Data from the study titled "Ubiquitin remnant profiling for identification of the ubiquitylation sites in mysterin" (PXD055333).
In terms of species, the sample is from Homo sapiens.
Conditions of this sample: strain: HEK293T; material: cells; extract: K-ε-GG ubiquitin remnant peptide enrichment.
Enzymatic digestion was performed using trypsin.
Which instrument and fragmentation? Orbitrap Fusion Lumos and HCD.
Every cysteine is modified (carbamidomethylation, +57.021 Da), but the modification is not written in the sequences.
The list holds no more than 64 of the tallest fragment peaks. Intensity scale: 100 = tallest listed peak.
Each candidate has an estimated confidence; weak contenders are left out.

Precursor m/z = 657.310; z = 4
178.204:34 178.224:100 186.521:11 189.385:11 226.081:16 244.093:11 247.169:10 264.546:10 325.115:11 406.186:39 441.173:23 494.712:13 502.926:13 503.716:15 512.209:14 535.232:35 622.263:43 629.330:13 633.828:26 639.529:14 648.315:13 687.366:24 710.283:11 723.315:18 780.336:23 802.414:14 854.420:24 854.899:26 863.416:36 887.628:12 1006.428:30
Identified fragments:
b2-H2O: 226.081
b2: 244.093
y3: 406.186
b5-H2O: 441.173
y9-H2O++: 494.712
y9++: 503.716
b6-H2O: 512.209
y4: 535.232
y5: 622.263
y6: 723.315
y7: 780.336
y16-H2O++: 854.420
y16-NH3++: 854.899
y16++: 863.416
y9: 1006.428
Top candidate: ENSGAAEK[+114.0429]PVTIHATPEGTSEACR
Estimated confidence: 90%
Molecular formula: C106H172N34O42S | Calculated monoisotopic mass: 2625.2089 Da | Matched intensity: 53% | Cleavages seen: 8 of 23 | Neutral mass: 2625.211 Da | Stretches of unproven order: E1-N2, S3-K8, P9-T15, P16-E17, A22-R24